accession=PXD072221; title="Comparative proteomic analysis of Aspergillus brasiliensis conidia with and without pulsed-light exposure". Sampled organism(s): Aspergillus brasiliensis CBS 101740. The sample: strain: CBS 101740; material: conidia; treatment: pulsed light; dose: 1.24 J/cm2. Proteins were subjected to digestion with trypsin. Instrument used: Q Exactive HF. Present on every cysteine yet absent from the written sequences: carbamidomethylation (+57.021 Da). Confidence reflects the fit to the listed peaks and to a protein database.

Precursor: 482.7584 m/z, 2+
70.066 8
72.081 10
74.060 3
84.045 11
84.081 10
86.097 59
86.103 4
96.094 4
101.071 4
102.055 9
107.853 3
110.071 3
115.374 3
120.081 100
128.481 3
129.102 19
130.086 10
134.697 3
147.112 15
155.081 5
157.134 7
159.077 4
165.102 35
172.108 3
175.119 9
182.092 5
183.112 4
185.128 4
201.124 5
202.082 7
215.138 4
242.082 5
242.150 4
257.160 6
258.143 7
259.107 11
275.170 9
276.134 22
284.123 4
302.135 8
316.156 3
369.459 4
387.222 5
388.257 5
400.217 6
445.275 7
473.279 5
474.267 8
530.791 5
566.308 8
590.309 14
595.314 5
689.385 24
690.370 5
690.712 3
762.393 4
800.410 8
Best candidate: FQVSDIQK
Certainty: very strong
Mods: none; Chemical formula: C43H69N11O14; Calculated monoisotopic mass: 963.5025 Da; Share of listed intensity explained: 64%; Bonds covered: 5 of 7; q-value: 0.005; Source protein: NAD-dependent epimerase/dehydratase domain-containing protein (ASPBRDRAFT_666527, A0A1L9U3A9); Location: 95-102; Species: Aspergillus brasiliensis; Order not shown by the fragments: F1-Q2, S4-D5
Fragment matches: 72.081 (imm V) | 84.045 (imm Q-NH3) | 84.081 (imm K-NH3) | 86.097 (imm L/I) | 101.071 (imm Q) | 120.081 (imm F) | 129.102 (y1-H2O) | 130.086 (y1-NH3) | 147.112 (y1) | 242.150 (int(IQ)) | 257.160 (y2-H2O) | 258.143 (y2-NH3) | 259.107 (b2-NH3) | 275.170 (y2) | 276.134 (b2) | 284.123 (int(VSD-H2O)) | 302.135 (int(VSD)) | 388.257 (y3) | 400.217 (y7-H2O++) | 590.309 (y5) | 689.385 (y6) | 800.410 (y7-NH3)